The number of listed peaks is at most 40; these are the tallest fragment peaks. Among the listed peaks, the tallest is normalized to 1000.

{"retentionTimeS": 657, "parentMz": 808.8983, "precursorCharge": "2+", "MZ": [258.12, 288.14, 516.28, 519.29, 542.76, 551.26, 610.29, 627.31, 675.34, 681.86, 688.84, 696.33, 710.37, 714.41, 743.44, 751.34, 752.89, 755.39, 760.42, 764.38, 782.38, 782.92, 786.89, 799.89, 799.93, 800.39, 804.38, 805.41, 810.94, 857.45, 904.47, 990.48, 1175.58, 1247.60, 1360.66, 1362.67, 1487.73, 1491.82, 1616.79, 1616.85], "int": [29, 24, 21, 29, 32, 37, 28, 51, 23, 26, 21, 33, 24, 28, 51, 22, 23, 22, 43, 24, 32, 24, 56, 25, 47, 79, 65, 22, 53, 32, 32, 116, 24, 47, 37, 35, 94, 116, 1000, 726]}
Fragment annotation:
  675.34 y5
  804.38 y6
  990.48 y8
  1247.60 y10
  1360.66 y11
  627.31 b5
  551.26 y9-NH3 2+
  610.29 b5-NH3
  696.33 b6-H2O
  799.89 prec-H2O 2+
  1616.79 prec
Call: [Carbamidomethyl]-AQLEQSVEENKER (speculative)
Precursor neutral mass: 1615.782 Da

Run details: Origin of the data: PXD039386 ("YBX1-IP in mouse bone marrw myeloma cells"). Species of origin: Mus musculus. Digestion was done with trypsin. For these measurements the instrument was Q Exactive HF and fragmentation was done by CID.